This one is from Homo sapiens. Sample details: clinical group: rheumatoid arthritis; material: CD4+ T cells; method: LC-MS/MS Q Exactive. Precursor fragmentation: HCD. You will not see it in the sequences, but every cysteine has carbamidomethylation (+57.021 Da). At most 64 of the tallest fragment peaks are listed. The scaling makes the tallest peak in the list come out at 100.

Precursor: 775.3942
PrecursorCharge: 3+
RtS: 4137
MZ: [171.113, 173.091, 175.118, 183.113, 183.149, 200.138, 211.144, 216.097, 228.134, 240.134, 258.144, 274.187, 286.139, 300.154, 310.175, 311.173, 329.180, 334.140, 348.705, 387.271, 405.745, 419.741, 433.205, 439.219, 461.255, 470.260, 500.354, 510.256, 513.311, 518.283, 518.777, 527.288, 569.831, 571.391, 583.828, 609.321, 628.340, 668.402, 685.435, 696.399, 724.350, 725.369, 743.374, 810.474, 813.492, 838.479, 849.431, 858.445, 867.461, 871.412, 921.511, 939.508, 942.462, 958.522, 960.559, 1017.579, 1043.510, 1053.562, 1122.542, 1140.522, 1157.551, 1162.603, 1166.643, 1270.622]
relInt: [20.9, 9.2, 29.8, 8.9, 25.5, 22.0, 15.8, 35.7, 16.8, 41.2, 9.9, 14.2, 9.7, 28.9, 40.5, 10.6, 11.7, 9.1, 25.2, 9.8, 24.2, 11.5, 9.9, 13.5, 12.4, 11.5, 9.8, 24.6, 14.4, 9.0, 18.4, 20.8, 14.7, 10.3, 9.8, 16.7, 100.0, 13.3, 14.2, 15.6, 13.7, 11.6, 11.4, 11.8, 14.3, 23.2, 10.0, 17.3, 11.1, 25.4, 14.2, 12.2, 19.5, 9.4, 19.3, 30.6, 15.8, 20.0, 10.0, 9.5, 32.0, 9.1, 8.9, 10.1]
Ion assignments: 171.11 = internal VA, 173.09 = internal TA, 183.15 = internal PL-CO, 200.14 = internal NL-CO, 211.14 = internal PL, 216.10 = internal TN, 228.13 = internal NL, 240.13 = internal EK-H2O, 258.14 = internal EK, 286.14 = internal DVA, 300.15 = internal VAE, 310.18 = y2, 311.17 = internal LTN-H2O, 329.18 = internal LTN, 334.14 = internal AFD, 419.74 = b7++, 433.21 = internal AFDV, 439.22 = y3, 461.26 = b8-H2O++, 470.26 = b8++, 510.26 = y4, 513.31 = b4, 518.28 = b9-H2O++, 518.78 = b9-NH3++, 527.29 = b9++, 583.83 = b10++, 609.32 = y5, 628.34 = b5, 724.35 = y6, 838.48 = b7, 849.43 = b15-H2O++, 858.45 = b15++, 871.41 = y7, 921.51 = b8-H2O, 939.51 = b8, 942.46 = y8, 1043.51 = y9, 1053.56 = b9, 1140.52 = y10-H2O, 1166.64 = b10
Candidate sequences:
#1 LRKDDPLTNLN[Deamidated]TAFDVAEKY [70%]
#2 LRKDDPLTNLNTAFDVAEKY selected as M+1 [30%]
Protein: Alpha-actinin-1 (ACTN1, P12814); Protein's organism: Homo sapiens; Observed mass: 2323.161 Da